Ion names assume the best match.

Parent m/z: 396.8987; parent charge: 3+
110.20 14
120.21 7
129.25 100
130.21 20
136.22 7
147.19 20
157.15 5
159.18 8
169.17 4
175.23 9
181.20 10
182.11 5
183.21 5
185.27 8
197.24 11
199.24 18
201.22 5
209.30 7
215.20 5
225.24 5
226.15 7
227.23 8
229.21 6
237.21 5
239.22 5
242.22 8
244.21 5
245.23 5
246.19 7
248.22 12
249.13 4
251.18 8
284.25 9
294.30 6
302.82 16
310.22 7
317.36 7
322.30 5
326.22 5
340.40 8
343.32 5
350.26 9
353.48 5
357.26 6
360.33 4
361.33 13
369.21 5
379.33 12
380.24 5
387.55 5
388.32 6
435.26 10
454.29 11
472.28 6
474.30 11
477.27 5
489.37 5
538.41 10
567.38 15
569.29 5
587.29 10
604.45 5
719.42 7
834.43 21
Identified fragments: 147.19 y1, 248.22 y2, 361.33 y3, 181.20 y3++, 489.37 y4, 604.45 y5, 302.82 y5++, 719.42 y6, 360.33 y6++, 834.43 y7, 474.30 y8++, 538.41 y9++, 242.22 b2, 129.25 y1-H2O, 343.32 y3-H2O, 225.24 b2-NH3, 567.38 b5-H2O, 284.25 b5-H2O++
Call: LKIDDDKLTK
Confidence: very strong, 99%
Modifications: none
Elemental formula: C52H93N13O18
Calculated monoisotopic mass: 1187.6762 Da
Explained intensity: 45%
Backbone bonds with an ion: 9 of 9
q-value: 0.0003

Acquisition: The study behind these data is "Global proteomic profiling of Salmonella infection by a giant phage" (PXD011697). The sample: organism: Salmonella enterica serovar Typhimurium; material: cells; medium: M9CA medium with glucose. Digestion: trypsin. The data come from Orbitrap Fusion Lumos. The fragment scans are low resolution (about ±0.5 m/z).